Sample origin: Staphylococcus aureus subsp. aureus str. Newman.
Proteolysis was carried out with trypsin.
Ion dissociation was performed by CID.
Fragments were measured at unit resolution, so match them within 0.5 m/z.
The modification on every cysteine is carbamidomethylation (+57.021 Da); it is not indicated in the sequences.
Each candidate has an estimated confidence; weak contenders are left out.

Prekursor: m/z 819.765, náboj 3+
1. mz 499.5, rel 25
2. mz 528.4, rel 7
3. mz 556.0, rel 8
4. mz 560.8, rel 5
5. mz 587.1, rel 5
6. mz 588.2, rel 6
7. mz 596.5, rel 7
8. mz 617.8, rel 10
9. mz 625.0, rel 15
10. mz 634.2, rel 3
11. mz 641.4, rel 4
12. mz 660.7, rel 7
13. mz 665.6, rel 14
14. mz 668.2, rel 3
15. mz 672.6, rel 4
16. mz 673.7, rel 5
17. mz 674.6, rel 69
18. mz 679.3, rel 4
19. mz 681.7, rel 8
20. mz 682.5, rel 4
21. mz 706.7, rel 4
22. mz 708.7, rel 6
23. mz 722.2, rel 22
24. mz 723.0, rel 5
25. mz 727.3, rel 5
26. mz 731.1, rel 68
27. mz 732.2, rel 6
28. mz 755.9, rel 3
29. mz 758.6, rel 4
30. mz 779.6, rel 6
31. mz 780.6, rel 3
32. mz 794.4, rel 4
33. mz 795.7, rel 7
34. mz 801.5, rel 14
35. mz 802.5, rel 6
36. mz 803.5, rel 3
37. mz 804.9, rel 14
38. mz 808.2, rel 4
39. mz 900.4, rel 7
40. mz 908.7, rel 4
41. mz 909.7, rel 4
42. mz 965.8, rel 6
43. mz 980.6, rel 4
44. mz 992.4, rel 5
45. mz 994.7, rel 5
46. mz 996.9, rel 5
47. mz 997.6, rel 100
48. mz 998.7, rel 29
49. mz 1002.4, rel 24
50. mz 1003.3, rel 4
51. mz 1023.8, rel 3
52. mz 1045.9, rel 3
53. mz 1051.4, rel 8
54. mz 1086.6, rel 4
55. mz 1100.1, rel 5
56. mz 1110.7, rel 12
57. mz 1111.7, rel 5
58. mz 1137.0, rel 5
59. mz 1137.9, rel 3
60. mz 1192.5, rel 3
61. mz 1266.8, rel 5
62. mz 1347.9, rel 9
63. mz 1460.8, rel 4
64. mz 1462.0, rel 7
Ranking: {"IGHTGTLDPEVAGVLPVCIGNATR(+10.01)": "99%"}
Modified residues: a heavy SILAC label on R24
Matched intensity: 68%
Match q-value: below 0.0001
Protein match: tRNA pseudouridine synthase B (truB, A6QGH0)
Observed mass: 2456.273 Da
Residues whose order the peaks leave open: I1-G5, T6-D8, P9-A12, G13-V14, G20-N21, A22-R24
Peak identities:
m/z 997.6: y_9
m/z 674.6: b_14 2+
m/z 731.1: b_15 2+
m/z 998.7: y_9 M+1
m/z 499.5: y_9 2+
m/z 722.2: b_15-H2O 2+
m/z 625.0: b_13 2+ or y_12-H2O 2+
m/z 801.5: y_7
m/z 665.6: b_14-H2O 2+
m/z 1110.7: y_10
m/z 1347.9: b_14
m/z 556.0: y_10 2+
m/z 1051.4: b_21 2+
m/z 795.7: b_8
m/z 528.4: y_5
m/z 802.5: y_7 M+1
m/z 965.8: b_19 2+
m/z 779.6: b_16 2+
m/z 1266.8: y_12
m/z 1111.7: y_10 M+1
m/z 996.9: y_19 2+
m/z 1460.8: b_15
m/z 980.6: y_9-NH3
m/z 641.4: y_6
m/z 634.2: y_12 2+